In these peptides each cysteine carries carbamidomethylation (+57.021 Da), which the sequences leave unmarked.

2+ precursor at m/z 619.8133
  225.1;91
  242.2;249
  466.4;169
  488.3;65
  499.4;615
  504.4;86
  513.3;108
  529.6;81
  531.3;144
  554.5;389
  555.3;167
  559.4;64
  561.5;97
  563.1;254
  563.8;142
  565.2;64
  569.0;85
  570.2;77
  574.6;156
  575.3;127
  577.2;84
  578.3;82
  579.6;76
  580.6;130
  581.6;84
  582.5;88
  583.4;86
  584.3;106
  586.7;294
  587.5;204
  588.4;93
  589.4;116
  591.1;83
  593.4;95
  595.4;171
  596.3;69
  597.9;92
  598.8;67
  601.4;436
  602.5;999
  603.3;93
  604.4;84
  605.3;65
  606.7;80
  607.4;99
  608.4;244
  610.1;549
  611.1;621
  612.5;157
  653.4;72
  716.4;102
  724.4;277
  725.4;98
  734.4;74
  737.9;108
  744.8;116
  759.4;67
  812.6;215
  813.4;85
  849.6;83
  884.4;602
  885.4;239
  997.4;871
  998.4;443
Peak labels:
mz,ion
225.1,b2-17
242.2,b2
466.4,y3
499.4,y7^2
595.4,y4
596.3,y4 iso1
611.1,precursor-18^2
724.4,y5
725.4,y5 iso1
884.4,y6
885.4,y6 iso1
997.4,y7
998.4,y7 iso1
Proposed peptides:
1. LQLCEEYKR (prob. 99%)
PTMs: only the fixed ones
Error: -0.4 ppm
Backbone bonds with an ion: 5 of 8
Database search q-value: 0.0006
Residues the ladder does not order: L1-Q2, Y7-R9

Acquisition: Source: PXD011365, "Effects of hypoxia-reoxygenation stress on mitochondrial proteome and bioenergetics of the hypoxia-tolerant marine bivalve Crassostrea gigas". The material is from Magallana gigas. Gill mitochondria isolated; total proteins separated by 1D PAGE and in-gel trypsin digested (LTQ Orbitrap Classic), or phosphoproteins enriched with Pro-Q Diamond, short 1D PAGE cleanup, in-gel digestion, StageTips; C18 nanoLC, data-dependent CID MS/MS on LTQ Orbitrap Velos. Sample details: material: gill mitochondria; extract: phosphoprotein-enriched mitochondrial proteins. Protein cleavage by trypsin. Fragment tolerance: 0.5 m/z.